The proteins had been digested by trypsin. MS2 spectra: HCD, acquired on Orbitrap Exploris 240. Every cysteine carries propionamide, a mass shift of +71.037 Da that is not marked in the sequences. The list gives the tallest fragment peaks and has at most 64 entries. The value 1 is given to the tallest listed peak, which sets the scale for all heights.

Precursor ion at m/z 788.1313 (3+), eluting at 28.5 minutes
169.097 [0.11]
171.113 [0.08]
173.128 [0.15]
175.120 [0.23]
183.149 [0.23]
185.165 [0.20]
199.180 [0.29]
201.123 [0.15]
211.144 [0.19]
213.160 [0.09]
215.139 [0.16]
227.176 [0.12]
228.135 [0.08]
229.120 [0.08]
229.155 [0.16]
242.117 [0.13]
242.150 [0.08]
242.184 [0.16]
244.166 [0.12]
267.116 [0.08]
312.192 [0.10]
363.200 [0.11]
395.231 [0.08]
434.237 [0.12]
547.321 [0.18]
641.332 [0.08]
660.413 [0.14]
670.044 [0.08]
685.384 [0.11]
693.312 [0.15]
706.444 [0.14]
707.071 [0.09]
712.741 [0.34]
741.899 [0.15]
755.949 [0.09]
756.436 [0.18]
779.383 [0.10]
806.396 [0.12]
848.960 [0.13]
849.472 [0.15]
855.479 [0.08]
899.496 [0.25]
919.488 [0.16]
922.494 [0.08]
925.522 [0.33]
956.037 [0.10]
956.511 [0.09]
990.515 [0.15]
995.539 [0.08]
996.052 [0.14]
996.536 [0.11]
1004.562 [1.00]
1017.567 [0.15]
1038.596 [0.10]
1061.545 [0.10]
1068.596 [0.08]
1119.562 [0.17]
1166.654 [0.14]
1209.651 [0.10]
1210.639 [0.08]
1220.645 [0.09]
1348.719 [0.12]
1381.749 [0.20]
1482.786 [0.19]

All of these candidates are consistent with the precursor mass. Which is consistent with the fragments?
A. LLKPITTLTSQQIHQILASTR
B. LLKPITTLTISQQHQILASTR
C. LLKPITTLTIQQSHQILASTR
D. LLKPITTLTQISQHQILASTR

A
Matched b and y fragment ions: 17 for A, 15 for B, 15 for C and 15 for D.

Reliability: almost certain, 99%
Fragment assignments: {"y18^2": 1004.562, "y19^3": 712.741, "y8": 925.522, "a2": 199.180, "y16^2": 899.496, "y1": 175.120, "internal-PI-28": 183.149, "y12": 1381.749, "y13": 1482.786, "internal-PI": 211.144, "y5": 547.321, "internal-IT": 215.139, "y13^2": 741.899, "y6": 660.413, "y10": 1166.654, "y18-17^2": 996.052, "y15^2": 848.960, "y4": 434.237, "b2": 227.176, "y3": 363.200, "y9": 1038.596, "y17^2": 956.037, "internal-PIT": 312.192, "y19^2": 1068.596, "internal-QI": 242.150, "y18-18^2": 995.539, "y18^3": 670.044}